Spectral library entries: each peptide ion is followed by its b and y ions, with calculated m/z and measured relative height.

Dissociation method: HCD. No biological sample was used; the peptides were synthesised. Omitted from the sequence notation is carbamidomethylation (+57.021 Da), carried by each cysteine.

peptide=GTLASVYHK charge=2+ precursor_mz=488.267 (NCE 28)
147.113 | 7 = y1
159.076 | 16 = b2
272.160 | 12 = b3
284.172 | 18 = y2
317.171 | 3 = y5^2
343.198 | 6 = b4
352.690 | 6 = y6^2
409.232 | 30 = y7^2
430.230 | 1 = b5
447.235 | 16 = y3
459.756 | 5 = y8^2
546.303 | 11 = y4
633.336 | 75 = y5
704.373 | 100 = y6
817.457 | 39 = y7
829.420 | 3 = b8

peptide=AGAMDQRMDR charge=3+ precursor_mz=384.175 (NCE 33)
129.066 | 19 = b2
175.119 | 40 = y1
200.103 | 5 = b3
289.147 | 2 = y4^2
290.146 | 4 = y2
353.177 | 100 = y5^2
410.690 | 11 = y6^2
421.186 | 11 = y3
476.210 | 22 = y7^2
511.729 | 31 = y8^2
540.240 | 86 = y9^2

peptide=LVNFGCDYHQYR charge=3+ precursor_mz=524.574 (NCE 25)
213.160 | 14 = b2
327.203 | 4 = b3
338.182 | 2 = y2
383.685 | 4 = y5^2
466.241 | 3 = y3
521.214 | 3 = y7^2
549.725 | 25 = y8^2
603.300 | 4 = y4
623.259 | 23 = y9^2
680.280 | 100 = y10^2
729.815 | 15 = y11^2
766.363 | 3 = y5
881.390 | 3 = y6
1041.421 | 2 = y7
1098.442 | 8 = y8

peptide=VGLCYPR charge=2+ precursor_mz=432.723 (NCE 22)
157.097 | 15 = b2
175.119 | 2 = y1
270.181 | 11 = b3
272.172 | 11 = y2
298.136 | 7 = y4^2
354.679 | 39 = y5^2
383.189 | 8 = y6^2
430.212 | 5 = b4
435.235 | 29 = y3
593.275 | 2 = b5
595.266 | 76 = y4
708.350 | 28 = y5
765.371 | 100 = y6

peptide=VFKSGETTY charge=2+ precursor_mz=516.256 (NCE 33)
182.081 | 100 = y1
247.144 | 15 = b2
283.129 | 38 = y2
324.671 | 1 = b6^2
375.239 | 2 = b3
384.177 | 6 = y3
462.271 | 5 = b4
519.293 | 2 = b5
648.335 | 10 = b6
657.273 | 3 = y6
749.383 | 17 = b7
785.368 | 54 = y7
850.430 | 8 = b8
932.436 | 30 = y8

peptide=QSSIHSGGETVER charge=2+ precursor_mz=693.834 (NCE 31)
175.119 | 22 = y1
216.098 | 16 = b2
303.130 | 4 = b3
486.231 | 49 = y9^2
504.278 | 6 = y4
542.773 | 4 = y10^2
553.273 | 6 = b5
586.289 | 14 = y11^2
629.805 | 10 = y12^2
690.342 | 6 = y6
747.363 | 35 = y7
834.395 | 100 = y8
971.454 | 80 = y9
1084.538 | 4 = y10
1171.570 | 6 = y11